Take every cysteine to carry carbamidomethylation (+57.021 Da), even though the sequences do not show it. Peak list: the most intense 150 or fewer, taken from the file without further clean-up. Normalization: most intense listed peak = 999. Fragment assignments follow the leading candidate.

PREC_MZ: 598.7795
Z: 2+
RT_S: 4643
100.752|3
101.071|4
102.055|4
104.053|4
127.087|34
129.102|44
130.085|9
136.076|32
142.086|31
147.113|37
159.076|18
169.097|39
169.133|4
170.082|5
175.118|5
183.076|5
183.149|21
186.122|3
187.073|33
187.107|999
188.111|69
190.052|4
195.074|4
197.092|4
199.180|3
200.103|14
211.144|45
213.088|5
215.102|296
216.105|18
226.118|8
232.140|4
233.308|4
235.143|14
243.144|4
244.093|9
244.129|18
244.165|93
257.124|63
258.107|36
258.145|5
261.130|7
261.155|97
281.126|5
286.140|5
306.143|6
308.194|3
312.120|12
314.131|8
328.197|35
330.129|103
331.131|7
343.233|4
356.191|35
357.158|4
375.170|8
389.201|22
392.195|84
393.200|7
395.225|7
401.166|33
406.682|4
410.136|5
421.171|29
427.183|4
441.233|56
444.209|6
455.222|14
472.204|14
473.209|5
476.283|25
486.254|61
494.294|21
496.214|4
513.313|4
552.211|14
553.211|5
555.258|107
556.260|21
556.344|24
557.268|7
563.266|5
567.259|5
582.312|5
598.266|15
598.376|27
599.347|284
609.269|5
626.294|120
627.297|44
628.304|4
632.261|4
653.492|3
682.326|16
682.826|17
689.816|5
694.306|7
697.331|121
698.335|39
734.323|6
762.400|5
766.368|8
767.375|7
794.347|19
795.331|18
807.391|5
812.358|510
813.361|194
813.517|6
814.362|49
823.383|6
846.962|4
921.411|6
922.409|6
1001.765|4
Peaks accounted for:
immonium M	104.05
y1-H2O	129.10
y1-NH3	130.09
immonium Y	136.08
y1	147.11
y2-H2O	243.14
y2-NH3	244.13
internal DAA	258.11
a2	258.15
y2	261.16
b2	286.14
internal AAY	306.14
internal DVD	330.13
internal DVD iso1	331.13
y3-NH3	375.17
y3	392.20
y3 iso1	393.20
internal DVDA	401.17
y7²⁺	406.68
internal DAAY	421.17
y4	555.26
y4 iso1	556.26
y4 iso2	557.27
y5-NH3	609.27
y5	626.29
y5 iso1	627.30
y5 iso2	628.30
y6	697.33
y6 iso1	698.34
y7-H2O	794.35
y7-NH3	795.33
y7	812.36
y7 iso1	813.36
y7 iso2	814.36
Rank 1: (ac)-KDVDAAYMNK [0.85]; else something unlisted [0.15]
Mods: acetylation on the N-terminus; Elemental formula: C51H81N13O18S; Calculated monoisotopic mass: 1195.5543 Da; Precursor error: -8.2 ppm; Intensity explained: 40%; Bond coverage: 8 of 9; Observed mass: 1195.544 Da; Order not shown by the fragments: K1-D2

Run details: Organism of origin: Homo sapiens. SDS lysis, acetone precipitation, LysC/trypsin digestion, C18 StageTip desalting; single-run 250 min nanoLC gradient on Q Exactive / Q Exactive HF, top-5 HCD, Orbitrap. Recorded for this sample: material: primary fallopian tube epithelial cells. The proteins were cleaved with trypsin. Fragmentation | HCD.